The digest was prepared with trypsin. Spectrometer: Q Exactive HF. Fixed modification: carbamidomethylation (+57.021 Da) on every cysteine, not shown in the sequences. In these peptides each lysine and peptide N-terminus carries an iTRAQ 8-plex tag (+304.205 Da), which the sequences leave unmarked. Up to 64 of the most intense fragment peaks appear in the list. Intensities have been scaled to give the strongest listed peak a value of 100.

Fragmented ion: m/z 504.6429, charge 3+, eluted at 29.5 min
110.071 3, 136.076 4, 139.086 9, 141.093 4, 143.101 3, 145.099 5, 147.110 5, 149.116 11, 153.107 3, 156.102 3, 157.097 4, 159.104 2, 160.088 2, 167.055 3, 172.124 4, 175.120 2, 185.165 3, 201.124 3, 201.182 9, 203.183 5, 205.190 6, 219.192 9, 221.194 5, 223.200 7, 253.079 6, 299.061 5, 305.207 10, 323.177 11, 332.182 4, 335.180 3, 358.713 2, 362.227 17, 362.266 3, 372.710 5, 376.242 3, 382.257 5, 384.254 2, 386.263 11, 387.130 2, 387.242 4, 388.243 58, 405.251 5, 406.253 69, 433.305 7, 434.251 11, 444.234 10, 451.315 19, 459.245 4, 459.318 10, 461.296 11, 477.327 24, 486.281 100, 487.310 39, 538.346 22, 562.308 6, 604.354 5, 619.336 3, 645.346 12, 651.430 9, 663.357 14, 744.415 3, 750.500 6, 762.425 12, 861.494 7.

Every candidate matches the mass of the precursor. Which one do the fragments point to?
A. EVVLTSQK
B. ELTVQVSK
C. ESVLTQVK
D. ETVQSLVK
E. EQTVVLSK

The peptide is EQTVVLSK (E). Matched ions (b and y): 2 for A, 3 for B, 2 for C, 4 for D and 9 for E.

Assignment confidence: high
Fragment matches:
451.315 y1 +K
538.346 y2 +S
651.430 y3 +L
750.500 y4 +V
434.251 b1 +E
562.308 b2 +Q
663.357 b3 +T
762.425 b4 +V
861.494 b5 +V
433.305 y1-H2O
645.346 b3-H2O
744.415 b4-H2O
406.253 a1